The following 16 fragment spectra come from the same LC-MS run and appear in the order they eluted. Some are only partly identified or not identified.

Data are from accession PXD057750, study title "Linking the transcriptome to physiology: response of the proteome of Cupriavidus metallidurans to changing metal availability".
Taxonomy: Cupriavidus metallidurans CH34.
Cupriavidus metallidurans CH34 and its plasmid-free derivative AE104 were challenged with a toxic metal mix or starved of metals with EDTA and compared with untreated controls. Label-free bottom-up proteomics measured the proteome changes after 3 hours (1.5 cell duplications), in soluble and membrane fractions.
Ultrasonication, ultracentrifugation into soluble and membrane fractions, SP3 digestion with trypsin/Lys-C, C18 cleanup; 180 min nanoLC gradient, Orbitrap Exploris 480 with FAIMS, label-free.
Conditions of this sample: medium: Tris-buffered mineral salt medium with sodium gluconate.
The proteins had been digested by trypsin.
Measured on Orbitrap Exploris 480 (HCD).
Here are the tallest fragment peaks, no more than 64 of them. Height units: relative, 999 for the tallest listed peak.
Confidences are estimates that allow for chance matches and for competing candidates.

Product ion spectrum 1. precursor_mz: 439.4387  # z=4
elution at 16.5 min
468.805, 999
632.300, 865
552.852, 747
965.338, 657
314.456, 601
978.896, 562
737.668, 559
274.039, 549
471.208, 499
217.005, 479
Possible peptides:
* M[Oxidation]GHVNC[Carbamidomethyl]VGDHAEAADR | 0.60
Marked peaks:
471.21 → y9²⁺
632.30 → y6

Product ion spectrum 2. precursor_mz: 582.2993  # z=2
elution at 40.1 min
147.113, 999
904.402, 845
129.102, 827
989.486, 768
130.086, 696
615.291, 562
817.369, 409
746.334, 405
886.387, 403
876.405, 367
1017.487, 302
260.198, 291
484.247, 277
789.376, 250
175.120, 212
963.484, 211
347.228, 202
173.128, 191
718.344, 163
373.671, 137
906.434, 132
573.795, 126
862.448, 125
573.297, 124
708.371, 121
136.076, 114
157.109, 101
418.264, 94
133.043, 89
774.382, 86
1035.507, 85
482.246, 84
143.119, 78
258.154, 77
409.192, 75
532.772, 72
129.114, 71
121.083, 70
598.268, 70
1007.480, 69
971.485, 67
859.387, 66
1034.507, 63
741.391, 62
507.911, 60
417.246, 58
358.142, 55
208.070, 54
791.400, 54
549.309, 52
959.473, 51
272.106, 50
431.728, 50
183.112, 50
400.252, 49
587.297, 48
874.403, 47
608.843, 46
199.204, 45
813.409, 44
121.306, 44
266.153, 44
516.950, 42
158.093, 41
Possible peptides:
* RTPEMMASLK | 0.99
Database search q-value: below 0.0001
Protein: Ubiquinol-cytochrome c reductase iron-sulfur subunit (petA, Q1LIC4)
Residues the ladder does not order: P3-E4
Marked peaks:
129.10 → y1-H2O
129.11 → a1
130.09 → y1-NH3
147.11 → y1
258.15 → b2
260.20 → y2
266.15 → y5-H2O²⁺
347.23 → y3
358.14 → internal PEM
373.67 → b6²⁺
400.25 → y4-H2O
409.19 → b7²⁺
418.26 → y4
484.25 → b4
549.31 → y5
573.30 → precursor-H2O²⁺
573.80 → precursor-NH3²⁺
587.30 → a5
598.27 → b5-NH3
615.29 → b5
746.33 → b6
789.38 → a7
817.37 → b7
876.41 → a8
886.39 → b8-H2O
904.40 → b8
906.43 → y8
989.49 → y9-H2O
1007.48 → y9
1017.49 → b9

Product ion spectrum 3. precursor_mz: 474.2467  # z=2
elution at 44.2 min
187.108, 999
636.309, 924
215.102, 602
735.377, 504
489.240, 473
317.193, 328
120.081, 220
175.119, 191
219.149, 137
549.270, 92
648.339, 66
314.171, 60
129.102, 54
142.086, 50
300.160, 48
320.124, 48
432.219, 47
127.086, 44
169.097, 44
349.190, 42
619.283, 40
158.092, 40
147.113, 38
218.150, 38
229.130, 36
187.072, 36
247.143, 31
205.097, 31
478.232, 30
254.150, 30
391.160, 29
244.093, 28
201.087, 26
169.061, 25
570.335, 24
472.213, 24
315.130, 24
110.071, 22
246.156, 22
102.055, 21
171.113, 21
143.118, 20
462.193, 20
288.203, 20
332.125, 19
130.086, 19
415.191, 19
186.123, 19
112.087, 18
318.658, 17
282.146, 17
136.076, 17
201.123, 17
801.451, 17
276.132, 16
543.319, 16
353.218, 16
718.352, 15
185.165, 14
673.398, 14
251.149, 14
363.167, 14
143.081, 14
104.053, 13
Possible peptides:
* EGIVAEMAK | 0.90
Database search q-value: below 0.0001
Protein: GTPase Der (der, Q1LLJ5)
Residues the ladder does not order: E1-G2
Marked peaks:
102.06 → a1
104.05 → immonium M
129.10 → y1-H2O
130.09 → y1-NH3
147.11 → y1
169.06 → b2-H2O
187.07 → b2
201.12 → y2-NH3
218.15 → y2
282.15 → b3-H2O
349.19 → y3
478.23 → y4
549.27 → y5
648.34 → y6
Probable co-eluting peptide: DVVFGDAAR, charge 2, m/z 475.24; its peaks: y1 175.12, b2 215.10, y2 246.16, b3 314.17, y3 317.19, y4 432.22, y5 489.24, y6 636.31, y7 735.38

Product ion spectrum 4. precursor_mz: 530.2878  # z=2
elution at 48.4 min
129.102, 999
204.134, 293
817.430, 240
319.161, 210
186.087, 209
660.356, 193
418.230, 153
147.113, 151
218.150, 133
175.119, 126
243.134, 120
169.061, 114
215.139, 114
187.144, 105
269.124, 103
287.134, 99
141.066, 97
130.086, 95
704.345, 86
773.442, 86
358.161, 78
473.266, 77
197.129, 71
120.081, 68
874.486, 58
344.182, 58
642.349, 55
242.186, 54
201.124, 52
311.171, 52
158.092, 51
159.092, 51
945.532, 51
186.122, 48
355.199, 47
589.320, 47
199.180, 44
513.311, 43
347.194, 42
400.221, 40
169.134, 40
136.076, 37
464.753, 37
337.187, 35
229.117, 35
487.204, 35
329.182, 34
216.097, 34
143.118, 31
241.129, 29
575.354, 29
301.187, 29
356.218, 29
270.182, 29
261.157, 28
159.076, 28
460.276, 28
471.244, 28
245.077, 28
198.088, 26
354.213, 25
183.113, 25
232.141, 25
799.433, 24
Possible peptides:
* ANTLEIVDGK | 0.99
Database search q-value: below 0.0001
Protein: Phosphoserine phosphatase (serB, Q1LNM5)
Residues the ladder does not order: A1-N2, E5-I6
Marked peaks:
129.10 → y1-H2O
130.09 → y1-NH3
147.11 → y1
158.09 → a2
169.06 → b2-NH3
186.09 → b2
186.12 → y2-H2O
204.13 → y2
269.12 → b3-H2O
287.13 → b3
311.17 → internal NTL-H2O
319.16 → y3
329.18 → internal NTL
344.18 → internal TLE
356.22 → internal LEI
400.22 → b4
418.23 → y4
642.35 → b6
660.36 → y6
773.44 → y7
874.49 → y8

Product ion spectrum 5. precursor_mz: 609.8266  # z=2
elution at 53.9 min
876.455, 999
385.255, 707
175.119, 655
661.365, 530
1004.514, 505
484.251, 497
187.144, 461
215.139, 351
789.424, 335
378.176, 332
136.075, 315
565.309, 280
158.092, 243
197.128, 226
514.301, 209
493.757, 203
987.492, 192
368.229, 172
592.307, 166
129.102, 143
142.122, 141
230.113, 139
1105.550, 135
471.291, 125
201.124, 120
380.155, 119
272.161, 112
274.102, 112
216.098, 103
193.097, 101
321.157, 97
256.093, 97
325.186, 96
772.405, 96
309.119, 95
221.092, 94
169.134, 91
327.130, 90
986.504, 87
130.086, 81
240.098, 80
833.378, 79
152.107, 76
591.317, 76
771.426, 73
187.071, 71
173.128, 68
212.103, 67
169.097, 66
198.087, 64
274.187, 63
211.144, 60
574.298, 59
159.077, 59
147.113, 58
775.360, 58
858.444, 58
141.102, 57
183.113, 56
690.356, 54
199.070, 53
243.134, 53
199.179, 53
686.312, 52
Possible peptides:
* LTQSQFEPIR | 0.99
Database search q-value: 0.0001
Protein: Ribosomal protein L11 methyltransferase (prmA, Q1LIT8)
Residues the ladder does not order: L1-T2, P8-I9
Marked peaks:
158.09 → y1-NH3
175.12 → y1
187.14 → a2
197.13 → b2-H2O
198.09 → internal QS-H2O
211.14 → internal PI
212.10 → internal TQ-H2O
215.14 → b2
216.10 → internal QS
230.11 → internal TQ
325.19 → b3-H2O
368.23 → y3-NH3
385.26 → y3
493.76 → y8-H2O²⁺
514.30 → y4
661.37 → y5
772.41 → y6-NH3
789.42 → y6
858.44 → y7-H2O
876.46 → y7
986.50 → y8-H2O
987.49 → y8-NH3
1004.51 → y8
Probable co-eluting peptide: ADSLFSDPPDR, charge 2, m/z 610.28; its peaks: b2 187.07, b3 274.10, y4 484.25, y6 686.31, y7 833.38

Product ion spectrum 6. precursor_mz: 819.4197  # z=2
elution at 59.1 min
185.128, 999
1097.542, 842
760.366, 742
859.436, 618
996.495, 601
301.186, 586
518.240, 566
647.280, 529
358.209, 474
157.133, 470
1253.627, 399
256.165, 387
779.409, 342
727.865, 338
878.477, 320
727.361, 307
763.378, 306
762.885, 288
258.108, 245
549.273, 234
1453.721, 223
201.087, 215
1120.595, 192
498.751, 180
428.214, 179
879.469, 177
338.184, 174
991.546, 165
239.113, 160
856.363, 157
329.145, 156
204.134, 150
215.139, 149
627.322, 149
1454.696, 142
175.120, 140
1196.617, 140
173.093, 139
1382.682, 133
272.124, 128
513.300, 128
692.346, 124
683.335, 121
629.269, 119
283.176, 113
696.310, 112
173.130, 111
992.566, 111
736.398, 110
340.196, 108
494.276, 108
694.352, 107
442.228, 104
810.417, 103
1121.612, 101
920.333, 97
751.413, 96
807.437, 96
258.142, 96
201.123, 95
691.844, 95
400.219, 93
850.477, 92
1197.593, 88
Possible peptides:
* IAAEGVTHVIEC[Carbamidomethyl]GPGK | 0.99
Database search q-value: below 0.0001
Protein: Malonyl CoA-acyl carrier protein transacylase (fabD, Q1LKM0)
Residues the ladder does not order: G15-K16
Marked peaks:
157.13 → a2
173.09 → internal AE-CO
173.13 → internal VT-CO
185.13 → b2
201.09 → internal AE
201.12 → internal VT
204.13 → y2
239.11 → internal TH
256.17 → b3
258.11 → internal AEG
272.12 → internal AAE
283.18 → y3-H2O
301.19 → y3
329.15 → internal AAEG
338.18 → internal VTH
340.20 → y4-H2O
358.21 → y4
442.23 → b5
498.75 → y9²⁺
518.24 → y5
549.27 → y10²⁺
627.32 → y12²⁺
629.27 → y6-H2O
647.28 → y6
683.34 → y13-NH3²⁺
691.84 → y13²⁺
692.35 → y13²⁺ isotope
727.36 → y14²⁺
727.87 → y14²⁺ isotope
751.41 → a8
760.37 → y7
762.89 → y15²⁺
779.41 → b8
810.42 → precursor-H2O²⁺
850.48 → a9
859.44 → y8
878.48 → b9
991.55 → b10
996.50 → y9
1097.54 → y10
1120.60 → b11
1196.62 → y11
1253.63 → y12
1382.68 → y13
1453.72 → y14

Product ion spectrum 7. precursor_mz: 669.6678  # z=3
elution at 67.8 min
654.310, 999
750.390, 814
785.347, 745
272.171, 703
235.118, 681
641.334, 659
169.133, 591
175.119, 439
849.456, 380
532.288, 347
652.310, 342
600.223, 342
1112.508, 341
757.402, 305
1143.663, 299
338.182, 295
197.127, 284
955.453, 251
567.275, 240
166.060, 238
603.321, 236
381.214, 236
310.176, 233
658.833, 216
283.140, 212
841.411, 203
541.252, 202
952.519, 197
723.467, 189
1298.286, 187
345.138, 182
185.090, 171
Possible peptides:
* EMPHPVAGTTHVFAPPYR | 0.90
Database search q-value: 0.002
Protein: L-carnitine dehydratase/bile acid-inducible protein F (Rmet_2948, Q1LJ55)
Residues the ladder does not order: E1-V6, A7-H11
Marked peaks:
175.12 → y1
338.18 → y2
532.29 → y4
603.32 → y5
658.83 → y12²⁺
750.39 → y6
849.46 → y7

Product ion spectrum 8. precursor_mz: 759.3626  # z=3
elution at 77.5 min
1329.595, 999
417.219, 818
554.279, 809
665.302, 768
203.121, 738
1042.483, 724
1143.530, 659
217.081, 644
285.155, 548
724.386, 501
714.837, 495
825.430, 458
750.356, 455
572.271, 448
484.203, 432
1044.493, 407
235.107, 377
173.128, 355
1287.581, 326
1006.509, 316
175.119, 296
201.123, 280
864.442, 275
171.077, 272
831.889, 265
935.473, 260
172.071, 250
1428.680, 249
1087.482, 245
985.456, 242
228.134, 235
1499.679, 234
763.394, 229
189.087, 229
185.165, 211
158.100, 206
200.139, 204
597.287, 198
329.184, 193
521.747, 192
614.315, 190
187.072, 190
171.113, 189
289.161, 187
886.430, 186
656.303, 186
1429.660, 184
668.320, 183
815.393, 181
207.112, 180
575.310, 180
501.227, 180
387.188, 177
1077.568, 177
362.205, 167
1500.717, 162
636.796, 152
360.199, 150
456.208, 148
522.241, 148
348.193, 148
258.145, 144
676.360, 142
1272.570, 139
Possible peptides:
* TDLGNLYAVGETGC[Carbamidomethyl]TGLHGANR | 0.99
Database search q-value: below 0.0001
Protein: L-aspartate oxidase (nadB, Q1LJD1)
Residues the ladder does not order: T1-D2, L3-G4, G16-L17
Marked peaks:
171.11 → internal LG
172.07 → internal GN
175.12 → y1
187.07 → internal GE
189.09 → a2
200.14 → internal NL-CO
207.11 → internal YA-CO
217.08 → b2
228.13 → internal NL
235.11 → internal YA
285.16 → internal LGN
289.16 → y2
348.19 → internal LYA
360.20 → y3
387.19 → b4
417.22 → y4
484.20 → b5-NH3
501.23 → b5
521.75 → y10²⁺
554.28 → y5
572.27 → y11²⁺
597.29 → b6-NH3
614.32 → b6
636.80 → y12²⁺
656.30 → y13-H2O²⁺
665.30 → y13²⁺
714.84 → y14²⁺
724.39 → y7
750.36 → y15²⁺
825.43 → y8
831.89 → y16²⁺
985.46 → y9
1042.48 → y10
1143.53 → y11
1272.57 → y12
1329.60 → y13
1428.68 → y14
1499.68 → y15
Probable co-eluting peptide: MVDGAGTAFSTDAFK, charge 2, m/z 759.35; its peaks: y6 668.32, y7 815.39, y8 886.43, y10 1044.49, y13 1287.58

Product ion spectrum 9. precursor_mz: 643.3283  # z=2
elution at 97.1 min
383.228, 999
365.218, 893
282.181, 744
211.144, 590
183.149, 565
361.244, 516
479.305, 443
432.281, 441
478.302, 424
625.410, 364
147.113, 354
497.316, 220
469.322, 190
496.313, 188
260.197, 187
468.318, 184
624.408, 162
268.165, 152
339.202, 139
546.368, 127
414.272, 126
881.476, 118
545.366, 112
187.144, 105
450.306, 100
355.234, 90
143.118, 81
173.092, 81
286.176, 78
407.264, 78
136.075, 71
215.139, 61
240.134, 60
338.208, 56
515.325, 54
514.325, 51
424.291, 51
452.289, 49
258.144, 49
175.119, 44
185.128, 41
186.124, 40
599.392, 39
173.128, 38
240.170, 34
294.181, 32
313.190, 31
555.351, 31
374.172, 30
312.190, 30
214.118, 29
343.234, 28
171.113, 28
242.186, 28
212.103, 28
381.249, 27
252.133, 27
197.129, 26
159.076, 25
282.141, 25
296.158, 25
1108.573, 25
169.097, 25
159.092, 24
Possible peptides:
* ISGM[Oxidation]PFETFLK | 0.90
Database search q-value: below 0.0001
Protein: Beta-lactamase family protein (Rmet_5786, Q1LB31)
Residues the ladder does not order: I1-G3, P5-T8
Marked peaks:
147.11 → y1
173.13 → a2
240.13 → b3-H2O
242.19 → y2-H2O
258.14 → b3
260.20 → y2
407.26 → y3
881.48 → y7
1108.57 → y10-CH4SO

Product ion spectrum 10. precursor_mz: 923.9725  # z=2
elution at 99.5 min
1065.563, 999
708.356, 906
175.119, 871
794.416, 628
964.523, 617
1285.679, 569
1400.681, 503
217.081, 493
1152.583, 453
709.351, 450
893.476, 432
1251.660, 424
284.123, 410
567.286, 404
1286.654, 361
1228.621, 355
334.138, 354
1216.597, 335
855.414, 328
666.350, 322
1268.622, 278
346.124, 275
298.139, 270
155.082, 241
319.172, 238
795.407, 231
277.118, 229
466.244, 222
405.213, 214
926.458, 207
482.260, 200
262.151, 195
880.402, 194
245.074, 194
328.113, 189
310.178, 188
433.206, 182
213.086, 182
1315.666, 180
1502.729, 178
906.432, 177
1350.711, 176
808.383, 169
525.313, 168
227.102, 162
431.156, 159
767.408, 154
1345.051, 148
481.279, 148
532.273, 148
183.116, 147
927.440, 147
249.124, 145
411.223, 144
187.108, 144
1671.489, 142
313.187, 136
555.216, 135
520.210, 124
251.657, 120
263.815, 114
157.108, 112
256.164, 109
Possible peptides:
* FEGVVVGNEVLDAM[Oxidation]PVR | 0.90
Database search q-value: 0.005
Protein: Class I SAM-dependent methyltransferase (Rmet_0181, Q1LS09)
Residues the ladder does not order: F1-E2, G7-V16
Marked peaks:
157.11 → y1-H2O
175.12 → y1
249.12 → a2
277.12 → b2
334.14 → b3
405.21 → a4
433.21 → b4
525.31 → y5-CH4SO
532.27 → b5
1216.60 → y11
1251.66 → y12-CH4SO
1315.67 → y12
Probable co-eluting peptide: TDETDGYTAVQVTFGSR, charge 2, m/z 923.92; its peaks: b2 217.08, y2 262.15, y3 319.17, b3 346.12, y5 567.29, y7 794.42, y8 893.48, y9 964.52, y10 1065.56, y13 1400.68

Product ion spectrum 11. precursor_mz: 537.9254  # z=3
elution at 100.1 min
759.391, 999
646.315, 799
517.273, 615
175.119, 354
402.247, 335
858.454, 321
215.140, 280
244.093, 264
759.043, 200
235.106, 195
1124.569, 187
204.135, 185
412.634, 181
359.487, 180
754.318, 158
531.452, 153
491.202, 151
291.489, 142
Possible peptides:
* AGEGEFYVLEDNLR | 0.90
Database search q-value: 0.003
Protein: Circularly permuted ATP-grasp type 2 domain-containing protein (Rmet_1047, Q1LPJ3)
Residues the ladder does not order: A1-V8, N12-L13
Marked peaks:
175.12 → y1
244.09 → internal GEG
402.25 → y3
517.27 → y4
646.32 → y5
759.39 → y6

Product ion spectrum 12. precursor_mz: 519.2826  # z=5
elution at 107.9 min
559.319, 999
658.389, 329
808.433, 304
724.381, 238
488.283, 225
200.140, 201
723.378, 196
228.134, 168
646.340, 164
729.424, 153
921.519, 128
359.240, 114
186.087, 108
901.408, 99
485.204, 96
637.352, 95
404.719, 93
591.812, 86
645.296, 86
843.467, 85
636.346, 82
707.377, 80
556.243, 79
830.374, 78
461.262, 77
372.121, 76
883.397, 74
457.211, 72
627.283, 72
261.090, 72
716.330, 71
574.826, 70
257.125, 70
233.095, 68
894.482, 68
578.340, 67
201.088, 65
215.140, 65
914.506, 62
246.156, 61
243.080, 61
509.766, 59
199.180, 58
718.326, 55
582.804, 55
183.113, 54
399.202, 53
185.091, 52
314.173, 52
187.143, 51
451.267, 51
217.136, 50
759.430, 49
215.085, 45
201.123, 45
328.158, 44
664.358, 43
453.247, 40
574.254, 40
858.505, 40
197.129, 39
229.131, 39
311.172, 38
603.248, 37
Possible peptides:
* KADKPLAASSGSSMINLITEQFKR | 0.90
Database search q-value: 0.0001
Protein: Extra-cytoplasmic solute receptor protein (bug, Q1LBK1)
Residues the ladder does not order: K1-A2, D3-I15, N16-L17, Q21-R24
Marked peaks:
183.11 → b2-NH3
200.14 → b2
404.72 → y6²⁺
461.26 → y7²⁺
574.83 → y9²⁺
578.34 → y4
591.81 → b13-H2O²⁺
707.38 → y5
808.43 → y6
921.52 → y7
Probable co-eluting peptide: EMEIAAANAVAELAR, charge 3, m/z 520.27; its peaks: y2 246.16, b2 261.09, y3 359.24, y4 488.28, y5 559.32, b5 574.25, b6 645.30, y6 658.39, b7 716.33, y7 729.42, b8 830.37, y8 843.47, b9 901.41, y9 914.51

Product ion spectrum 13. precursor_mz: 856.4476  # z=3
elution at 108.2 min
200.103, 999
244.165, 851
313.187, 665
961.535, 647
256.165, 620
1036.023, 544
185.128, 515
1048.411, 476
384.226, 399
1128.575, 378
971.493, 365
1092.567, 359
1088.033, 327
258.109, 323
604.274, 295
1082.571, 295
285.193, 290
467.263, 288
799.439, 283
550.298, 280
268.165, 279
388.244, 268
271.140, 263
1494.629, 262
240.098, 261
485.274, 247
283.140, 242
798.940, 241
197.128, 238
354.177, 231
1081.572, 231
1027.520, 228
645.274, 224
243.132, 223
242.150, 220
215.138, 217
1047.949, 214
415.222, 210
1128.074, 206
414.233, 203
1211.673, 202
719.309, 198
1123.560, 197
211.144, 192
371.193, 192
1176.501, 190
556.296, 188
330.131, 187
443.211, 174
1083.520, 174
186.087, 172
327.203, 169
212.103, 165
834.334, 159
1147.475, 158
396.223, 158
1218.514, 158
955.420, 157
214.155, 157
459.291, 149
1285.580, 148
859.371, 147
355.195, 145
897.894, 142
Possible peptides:
* LAQAIETEDAELAIPVTIDADGRR | 0.90
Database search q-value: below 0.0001
Protein: Molybdenum cofactor guanylyltransferase (mobA, Q1LKK7)
Residues the ladder does not order: L1-A2, T7-D9, A10-I14, P15-D21, G22-R24
Marked peaks:
185.13 → b2
243.13 → y4-H2O²⁺
271.14 → internal AQA
285.19 → a3
313.19 → b3
384.23 → b4
388.24 → y3
415.22 → internal AIET
550.30 → y10²⁺
556.30 → y5-H2O
798.94 → y15²⁺
799.44 → y15²⁺ isotope
971.49 → y18²⁺
1027.52 → y19-NH3²⁺
1036.02 → y19²⁺
1081.57 → y10-H2O
1082.57 → y10-NH3
1092.57 → y20²⁺
1128.07 → y21²⁺
1128.58 → y21²⁺ isotope

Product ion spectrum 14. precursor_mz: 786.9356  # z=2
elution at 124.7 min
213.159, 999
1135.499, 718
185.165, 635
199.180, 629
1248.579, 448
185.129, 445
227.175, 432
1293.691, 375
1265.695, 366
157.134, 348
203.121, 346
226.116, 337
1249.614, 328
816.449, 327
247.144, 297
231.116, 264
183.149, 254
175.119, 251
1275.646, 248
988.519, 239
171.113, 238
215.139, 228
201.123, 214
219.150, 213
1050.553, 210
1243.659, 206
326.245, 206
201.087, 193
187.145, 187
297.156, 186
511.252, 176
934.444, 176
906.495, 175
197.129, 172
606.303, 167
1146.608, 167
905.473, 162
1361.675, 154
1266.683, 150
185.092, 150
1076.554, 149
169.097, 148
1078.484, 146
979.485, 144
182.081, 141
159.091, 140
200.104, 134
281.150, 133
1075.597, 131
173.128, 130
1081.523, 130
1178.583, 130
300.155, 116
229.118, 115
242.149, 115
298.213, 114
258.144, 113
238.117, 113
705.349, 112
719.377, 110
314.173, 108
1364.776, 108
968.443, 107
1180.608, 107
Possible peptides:
* ILAEAGISIDAMLQK | 0.90
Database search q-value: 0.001
Protein: Homoserine dehydrogenase (thrA, Q1LLY1)
Residues the ladder does not order: G6-I7, S8-I9, D10-K15
Marked peaks:
199.18 → a2
227.18 → b2
258.14 → y2-NH3
298.21 → b3
705.35 → y6
905.47 → y8
1075.60 → y10
1146.61 → y11
1275.65 → y12

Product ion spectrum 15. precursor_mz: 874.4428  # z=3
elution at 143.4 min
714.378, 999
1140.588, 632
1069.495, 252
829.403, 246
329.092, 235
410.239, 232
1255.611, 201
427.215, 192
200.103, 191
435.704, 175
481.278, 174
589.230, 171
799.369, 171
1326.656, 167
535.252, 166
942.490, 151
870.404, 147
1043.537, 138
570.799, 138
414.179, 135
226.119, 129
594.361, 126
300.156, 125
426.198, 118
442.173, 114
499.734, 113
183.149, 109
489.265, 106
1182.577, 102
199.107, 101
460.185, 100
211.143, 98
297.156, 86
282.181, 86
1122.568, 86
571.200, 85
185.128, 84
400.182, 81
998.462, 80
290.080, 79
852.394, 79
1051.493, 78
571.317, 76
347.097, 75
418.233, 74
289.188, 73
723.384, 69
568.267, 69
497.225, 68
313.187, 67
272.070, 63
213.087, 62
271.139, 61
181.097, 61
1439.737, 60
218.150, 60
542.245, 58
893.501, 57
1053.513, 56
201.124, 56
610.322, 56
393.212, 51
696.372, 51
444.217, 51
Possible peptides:
* EC[Carbamidomethyl]GLEPLAQALLADPTLDPQAEAAK | 0.99
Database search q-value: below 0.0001
Protein: RNA-binding transcription accessory protein (yhgF, Q1LP08)
Residues the ladder does not order: E1-C2, P6-L7, P19-Q20, A24-K25
Marked peaks:
181.10 → internal PT-H2O
183.15 → internal PL-CO
185.13 → internal LA
199.11 → internal PT
200.10 → internal AQ
201.12 → y2-NH3
211.14 → internal PL
213.09 → internal DP
218.15 → y2
226.12 → internal PQ
271.14 → internal AQA
272.07 → b2-H2O
282.18 → internal PLA
289.19 → y3
290.08 → b2
297.16 → internal PQA
300.16 → y6-H2O²⁺
313.19 → internal LAQ
329.09 → b3-H2O
347.10 → b3
400.18 → internal QAEA
410.24 → internal PLAQ
418.23 → y4
426.20 → internal PQAE
427.22 → internal DPTL
442.17 → b4-H2O
460.19 → b4
481.28 → internal PLAQA
489.27 → y5
570.80 → y11²⁺
589.23 → b5
594.36 → internal PLAQAL
696.37 → y7-H2O
714.38 → y7
799.37 → b7
829.40 → y8
852.39 → b8-H2O
870.40 → b8
942.49 → y9
998.46 → b9
1043.54 → y10
1051.49 → b10-H2O
1069.50 → b10
1122.57 → y11-H2O
1140.59 → y11
1182.58 → b11
1255.61 → y12
1326.66 → y13
1439.74 → y14

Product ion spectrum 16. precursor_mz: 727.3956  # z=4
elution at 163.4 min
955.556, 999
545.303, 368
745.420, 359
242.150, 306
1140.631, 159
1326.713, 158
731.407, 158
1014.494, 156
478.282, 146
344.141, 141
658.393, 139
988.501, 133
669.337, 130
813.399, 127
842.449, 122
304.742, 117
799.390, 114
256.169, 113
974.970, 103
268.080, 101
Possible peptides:
* GIQSLDNTGQLLGALVDAGQPLSLGELAR | 0.90
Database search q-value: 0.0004
Protein: Regulatory protein, IclR family (Rmet_0336, Q1LRK4)
Residues the ladder does not order: G1-Q10, L11-V16, D17-A18, G19-Q20, P21-L22, G25-R29
Marked peaks:
242.15 → internal IQ
478.28 → y9²⁺
545.30 → y5
658.39 → y6
745.42 → y7
955.56 → y9
1014.49 → b10
1140.63 → y11
1326.71 → y13